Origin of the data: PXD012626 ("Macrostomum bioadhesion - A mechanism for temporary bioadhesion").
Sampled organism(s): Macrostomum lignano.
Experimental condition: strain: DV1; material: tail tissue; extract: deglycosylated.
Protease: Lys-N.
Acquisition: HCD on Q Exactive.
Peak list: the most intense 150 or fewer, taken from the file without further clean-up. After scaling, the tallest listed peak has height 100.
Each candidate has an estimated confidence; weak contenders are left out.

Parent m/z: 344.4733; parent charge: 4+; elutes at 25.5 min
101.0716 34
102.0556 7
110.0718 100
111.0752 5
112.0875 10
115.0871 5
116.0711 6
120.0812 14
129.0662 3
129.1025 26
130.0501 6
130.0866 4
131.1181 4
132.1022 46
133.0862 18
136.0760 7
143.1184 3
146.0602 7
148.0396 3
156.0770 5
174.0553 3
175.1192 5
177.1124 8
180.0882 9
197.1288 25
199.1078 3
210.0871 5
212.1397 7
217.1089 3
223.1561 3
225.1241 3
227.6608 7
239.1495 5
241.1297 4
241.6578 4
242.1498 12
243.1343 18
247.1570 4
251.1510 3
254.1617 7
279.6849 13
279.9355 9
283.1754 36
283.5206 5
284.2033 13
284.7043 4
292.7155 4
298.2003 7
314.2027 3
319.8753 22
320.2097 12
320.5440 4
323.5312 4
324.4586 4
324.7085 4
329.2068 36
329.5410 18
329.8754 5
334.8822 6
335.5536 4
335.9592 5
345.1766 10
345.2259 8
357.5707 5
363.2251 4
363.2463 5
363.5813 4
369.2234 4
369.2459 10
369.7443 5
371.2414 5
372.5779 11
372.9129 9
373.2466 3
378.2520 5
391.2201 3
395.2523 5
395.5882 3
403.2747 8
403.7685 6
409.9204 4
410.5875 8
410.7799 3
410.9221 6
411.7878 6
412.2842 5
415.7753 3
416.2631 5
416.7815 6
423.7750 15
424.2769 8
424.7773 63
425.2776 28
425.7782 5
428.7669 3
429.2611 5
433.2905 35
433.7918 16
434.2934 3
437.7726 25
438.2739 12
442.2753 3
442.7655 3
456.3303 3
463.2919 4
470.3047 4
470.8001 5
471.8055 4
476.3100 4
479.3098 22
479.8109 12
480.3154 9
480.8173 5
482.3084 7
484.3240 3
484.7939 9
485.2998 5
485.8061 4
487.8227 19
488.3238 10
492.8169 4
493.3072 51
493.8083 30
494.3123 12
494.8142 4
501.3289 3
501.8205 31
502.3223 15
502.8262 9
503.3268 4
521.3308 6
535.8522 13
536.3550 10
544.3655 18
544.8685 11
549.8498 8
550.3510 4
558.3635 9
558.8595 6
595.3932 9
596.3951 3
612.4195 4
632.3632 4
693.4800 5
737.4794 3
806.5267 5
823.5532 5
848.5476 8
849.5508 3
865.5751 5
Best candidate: KTRIIPRHLQL (firm, 99%)
Mods: none; Theoretical neutral mass: 1373.8619 Da; Share of listed intensity explained: 45%; Bonds covered: 6 of 10; Neutral mass: 1373.864 Da
Peak identities: y1 (132.10), y10^3+ (416.26), b5 (612.42), b7 (865.58), b7^2+ (433.29), b8^2+ (501.82), b8^3+ (334.88), b9^2+ (558.36), b9^3+ (372.58), y2-H2O (242.15), y2-NH3 (243.13), b2-H2O (212.14), b3-NH3 (369.22), b4-NH3 (482.31), b4-NH3^2+ (241.66), b5-NH3 (595.39), b5-NH3^2+ (298.20), b7-NH3 (848.55), b7-NH3^2+ (424.78), b8-H2O^2+ (492.82), b8-NH3^2+ (493.31), b9-NH3^2+ (549.85), internal-TRI (371.24), internal-PRH (391.22), internal-TRII (484.32), internal-PRHLQ (632.36), immonium Q (101.07), immonium H (110.07), immonium R-NH3 (112.09), immonium H M+1 (111.08), b9^3+ M+1 (372.91), b9^3+ M+2 (373.25), b7-NH3^2+ M+1 (425.28), b7-NH3^2+ M+2 (425.78), b7^2+ M+1 (433.79), b7^2+ M+2 (434.29), b8-NH3^2+ M+1 (493.81), b8-NH3^2+ M+2 (494.31), b8-NH3^2+ M+3 (494.81), b8^2+ M+1 (502.32), b8^2+ M+2 (502.83), b8^2+ M+3 (503.33), b9-NH3^2+ M+1 (550.35), b5-NH3 M+1 (596.40), b7-NH3 M+1 (849.55)